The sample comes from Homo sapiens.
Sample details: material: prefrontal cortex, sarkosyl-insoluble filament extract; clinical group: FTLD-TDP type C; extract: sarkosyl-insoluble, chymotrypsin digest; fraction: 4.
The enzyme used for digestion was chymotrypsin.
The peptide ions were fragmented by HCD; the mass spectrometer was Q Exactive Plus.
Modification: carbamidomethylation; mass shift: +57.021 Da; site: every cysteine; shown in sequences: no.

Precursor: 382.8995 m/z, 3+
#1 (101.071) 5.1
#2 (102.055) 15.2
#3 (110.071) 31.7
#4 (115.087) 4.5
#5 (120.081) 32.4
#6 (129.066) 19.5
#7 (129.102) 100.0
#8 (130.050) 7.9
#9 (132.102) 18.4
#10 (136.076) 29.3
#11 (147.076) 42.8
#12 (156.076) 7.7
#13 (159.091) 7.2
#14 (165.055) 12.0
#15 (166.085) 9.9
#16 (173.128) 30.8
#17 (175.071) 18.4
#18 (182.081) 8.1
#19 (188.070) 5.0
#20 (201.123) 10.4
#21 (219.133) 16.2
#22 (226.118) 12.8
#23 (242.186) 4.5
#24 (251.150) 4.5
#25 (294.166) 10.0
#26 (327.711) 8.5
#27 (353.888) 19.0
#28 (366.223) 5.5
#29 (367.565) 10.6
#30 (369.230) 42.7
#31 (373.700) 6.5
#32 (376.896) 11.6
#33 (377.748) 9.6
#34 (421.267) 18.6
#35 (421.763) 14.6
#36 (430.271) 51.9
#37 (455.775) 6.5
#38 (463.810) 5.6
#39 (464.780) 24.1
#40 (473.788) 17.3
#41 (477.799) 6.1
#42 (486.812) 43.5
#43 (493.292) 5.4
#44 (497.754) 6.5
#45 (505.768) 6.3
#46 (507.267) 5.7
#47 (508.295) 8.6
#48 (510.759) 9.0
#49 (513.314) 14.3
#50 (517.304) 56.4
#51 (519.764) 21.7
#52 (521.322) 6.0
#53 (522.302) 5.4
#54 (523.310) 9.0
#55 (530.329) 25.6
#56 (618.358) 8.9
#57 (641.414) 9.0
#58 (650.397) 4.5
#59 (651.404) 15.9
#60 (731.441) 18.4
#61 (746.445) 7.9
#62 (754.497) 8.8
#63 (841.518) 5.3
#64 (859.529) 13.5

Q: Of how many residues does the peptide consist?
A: Residue count: 10.

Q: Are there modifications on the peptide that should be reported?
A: No modifications to list.

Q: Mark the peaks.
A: y1 +L at 132.102; y2 +S at 219.133; y6 at 731.441; y6^2 at 366.223; y7 +K at 859.529; y7^2 at 430.271; y8^2 +L at 486.812; y9^2 +S at 530.329; y9^3 at 353.888; b2 +SS at 175.071; b8^2 at 464.780; b9^2 +S at 508.295; y2-18 at 201.123; y7-18 at 841.518; y7-18^2 at 421.267; y9-18^2 at 521.322; b8-18^2 at 455.775; a2 at 147.076; precursor-18^3 at 376.896; internal KERV at 513.314; Imm-E at 102.055

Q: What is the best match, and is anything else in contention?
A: SSLKERVKSL
ID confidence: 99%